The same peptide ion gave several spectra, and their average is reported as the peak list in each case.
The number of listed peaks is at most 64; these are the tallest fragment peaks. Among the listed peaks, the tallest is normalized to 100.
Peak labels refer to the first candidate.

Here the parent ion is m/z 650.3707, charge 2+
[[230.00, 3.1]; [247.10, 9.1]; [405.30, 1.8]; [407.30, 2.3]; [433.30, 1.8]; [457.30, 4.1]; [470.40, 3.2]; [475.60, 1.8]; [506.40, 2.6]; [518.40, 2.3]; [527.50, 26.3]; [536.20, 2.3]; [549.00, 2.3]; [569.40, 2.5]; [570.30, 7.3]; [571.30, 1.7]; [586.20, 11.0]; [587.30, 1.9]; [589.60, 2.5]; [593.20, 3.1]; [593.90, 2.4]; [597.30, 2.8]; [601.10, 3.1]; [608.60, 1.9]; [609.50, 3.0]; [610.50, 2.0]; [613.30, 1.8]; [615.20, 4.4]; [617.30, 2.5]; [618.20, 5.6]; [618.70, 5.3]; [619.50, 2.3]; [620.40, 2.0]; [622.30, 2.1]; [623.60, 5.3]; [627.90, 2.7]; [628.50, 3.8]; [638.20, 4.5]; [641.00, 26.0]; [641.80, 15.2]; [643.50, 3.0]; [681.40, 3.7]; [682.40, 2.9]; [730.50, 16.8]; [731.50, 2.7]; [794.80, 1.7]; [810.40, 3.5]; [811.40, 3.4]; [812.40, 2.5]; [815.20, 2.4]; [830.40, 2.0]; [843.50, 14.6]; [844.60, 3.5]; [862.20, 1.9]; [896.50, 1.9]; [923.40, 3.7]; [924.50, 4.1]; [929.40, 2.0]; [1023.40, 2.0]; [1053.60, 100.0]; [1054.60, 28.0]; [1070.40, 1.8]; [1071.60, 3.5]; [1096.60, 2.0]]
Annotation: 433.30 = y4; 643.50 = y6; 730.50 = y7; 843.50 = y8; 1053.60 = y10; 527.50 = y10++; 247.10 = b2; 457.30 = b4; 570.30 = b5; 571.30 = b5 iso1; 731.50 = y7 iso1; 844.60 = y8 iso1; 1054.60 = y10 iso1
Best candidate: VM[Oxidation]PILSPISQAK
Estimated probability: 99%
Intensity explained: 54%
Source protein: Uncharacterized peptidase C22G7.01c (SPAC22G7.01c, Q09795)
Taxon: Schizosaccharomyces pombe
Residues whose order the peaks leave open: V1-M2, P3-I4, P7-I8, S9-K12

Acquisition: organism=Schizosaccharomyces pombe. The fragments were produced by CID. The fragment scans are low resolution (about ±0.5 m/z).